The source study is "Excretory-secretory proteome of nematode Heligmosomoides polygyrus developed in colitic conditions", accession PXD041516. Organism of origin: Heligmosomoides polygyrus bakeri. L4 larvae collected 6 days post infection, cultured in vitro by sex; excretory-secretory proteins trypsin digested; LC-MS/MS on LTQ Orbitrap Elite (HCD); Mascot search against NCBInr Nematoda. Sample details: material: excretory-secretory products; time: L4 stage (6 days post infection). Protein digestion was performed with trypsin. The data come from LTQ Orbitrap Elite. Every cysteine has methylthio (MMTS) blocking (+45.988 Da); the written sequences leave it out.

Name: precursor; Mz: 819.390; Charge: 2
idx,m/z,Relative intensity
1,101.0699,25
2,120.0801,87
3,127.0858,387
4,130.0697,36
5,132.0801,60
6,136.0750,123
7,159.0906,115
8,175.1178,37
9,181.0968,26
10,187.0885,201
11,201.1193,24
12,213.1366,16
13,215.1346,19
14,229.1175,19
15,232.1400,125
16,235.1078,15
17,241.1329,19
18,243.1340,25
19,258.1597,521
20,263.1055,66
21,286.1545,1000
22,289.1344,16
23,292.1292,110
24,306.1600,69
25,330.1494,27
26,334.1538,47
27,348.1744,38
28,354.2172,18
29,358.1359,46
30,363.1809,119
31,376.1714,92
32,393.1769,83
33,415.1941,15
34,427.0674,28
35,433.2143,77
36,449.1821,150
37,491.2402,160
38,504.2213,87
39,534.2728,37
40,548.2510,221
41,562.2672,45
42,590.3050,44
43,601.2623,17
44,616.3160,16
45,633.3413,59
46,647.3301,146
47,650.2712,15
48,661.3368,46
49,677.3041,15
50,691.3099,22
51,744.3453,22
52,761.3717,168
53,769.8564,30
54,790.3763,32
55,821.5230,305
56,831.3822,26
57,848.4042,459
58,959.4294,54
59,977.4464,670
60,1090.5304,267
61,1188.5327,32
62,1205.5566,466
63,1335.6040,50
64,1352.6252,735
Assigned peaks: y1 +R = 175.1178, y2 +G = 232.1400, y3 +M = 363.1809, y4 +Q = 491.2402, y5 +V = 590.3050, y6 +G = 647.3301, y7 +N = 761.3717, y8 +S = 848.4042, y9 +E = 977.4464, y10 +I = 1090.5304, y11 +D = 1205.5566, y12 +F = 1352.6252, y13(2+) +W = 769.8564, b2 +VW = 286.1545, b4 +FD = 548.2510, b5 +I = 661.3368, b6 +E = 790.3763, y7-NH3 = 744.3453, y8-NH3 = 831.3822, y9-H2O = 959.4294, y11-NH3 = 1188.5327, y12-NH3 = 1335.6040, a2 = 258.1597, a5 = 633.3413, internal DI = 229.1175, internal IE = 243.1340, internal WF-CO = 306.1600, internal WF = 334.1538, internal WFD = 449.1821, internal WFDI = 562.2672, imm. Q = 101.0699, imm. F = 120.0801, imm. W = 159.0906
Assignment: VWFDIESNGVQMGR, probability 0.99
Theoretical neutral mass: 1636.7668 Da
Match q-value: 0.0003
From protein: Peptidyl-prolyl cis-trans isomerase (HPBE_LOCUS4776, A0A183FEH2)
Location: 33-46
Measured neutral mass: 1636.765 Da
Stretches of unproven order: none